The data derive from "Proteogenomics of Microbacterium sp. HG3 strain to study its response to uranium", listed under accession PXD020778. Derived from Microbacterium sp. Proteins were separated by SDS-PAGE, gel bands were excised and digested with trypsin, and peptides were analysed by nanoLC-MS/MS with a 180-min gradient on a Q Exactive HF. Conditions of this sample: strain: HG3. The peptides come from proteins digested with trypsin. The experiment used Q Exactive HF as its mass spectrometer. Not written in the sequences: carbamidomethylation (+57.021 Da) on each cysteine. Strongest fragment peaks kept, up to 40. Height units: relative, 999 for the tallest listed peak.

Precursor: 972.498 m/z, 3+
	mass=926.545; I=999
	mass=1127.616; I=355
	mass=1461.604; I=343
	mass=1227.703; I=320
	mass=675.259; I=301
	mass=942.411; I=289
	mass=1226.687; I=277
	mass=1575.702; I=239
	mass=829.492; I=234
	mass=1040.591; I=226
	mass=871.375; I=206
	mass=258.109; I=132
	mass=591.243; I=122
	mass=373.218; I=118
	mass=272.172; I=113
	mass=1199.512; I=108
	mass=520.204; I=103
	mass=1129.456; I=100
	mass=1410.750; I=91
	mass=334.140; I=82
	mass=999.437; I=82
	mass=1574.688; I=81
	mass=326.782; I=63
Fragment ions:
m/z 272.172: y2
m/z 373.218: y3
m/z 829.492: y7
m/z 926.545: y8
m/z 1040.591: y9
m/z 1127.616: y10
m/z 1226.687: y11
m/z 258.109: int(AGE)
m/z 334.140: int(AFD)
Rank 1: [-17.0265]-QGSMFEPLAGEAFDLIVSNPPFVITPR (strong, 90%)
Modifications: cyclisation to pyroglutamate on the N-terminus; Chemical formula: C135H203N31O39S; Calculated mass: 2914.4575 Da; Bonds covered: 7 of 26; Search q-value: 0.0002; Measured neutral mass: 2914.472 Da